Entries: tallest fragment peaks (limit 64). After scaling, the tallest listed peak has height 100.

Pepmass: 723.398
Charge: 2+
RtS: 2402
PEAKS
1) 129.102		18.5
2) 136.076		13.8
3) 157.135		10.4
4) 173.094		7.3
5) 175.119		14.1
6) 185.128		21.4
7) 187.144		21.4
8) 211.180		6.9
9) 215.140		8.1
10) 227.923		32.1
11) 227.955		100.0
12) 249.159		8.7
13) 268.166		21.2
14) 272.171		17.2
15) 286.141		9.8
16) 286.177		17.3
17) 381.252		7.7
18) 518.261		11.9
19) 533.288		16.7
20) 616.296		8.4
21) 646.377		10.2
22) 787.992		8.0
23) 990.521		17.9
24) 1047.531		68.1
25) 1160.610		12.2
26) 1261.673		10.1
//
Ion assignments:
533.288: y5
646.377: y6 +L
990.521: y10
1047.531: y11 +G
1160.610: y12 +L
1261.673: y13 +T
185.128: b2 +LA
286.177: b3 +T
129.102: y1-H2O
268.166: b3-H2O
381.252: b4-H2O
157.135: a2
173.094: internal AT
187.144: internal TL-CO
215.140: internal TL
Best match: LATLGGSEALGLESK (confidence 90%)
Molecular formula: C62H108N16O23
Observed mass: 1444.781 Da
Order taken from the database: L1-A2, G6-A9, G11-K15

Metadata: The study's record names Mus musculus and Heterocephalus glaber. Recorded for this sample: extract: in-gel tryptic digest. The protease used was trypsin. Note that the data were acquired on Orbitrap Exploris 480 with HCD fragmentation.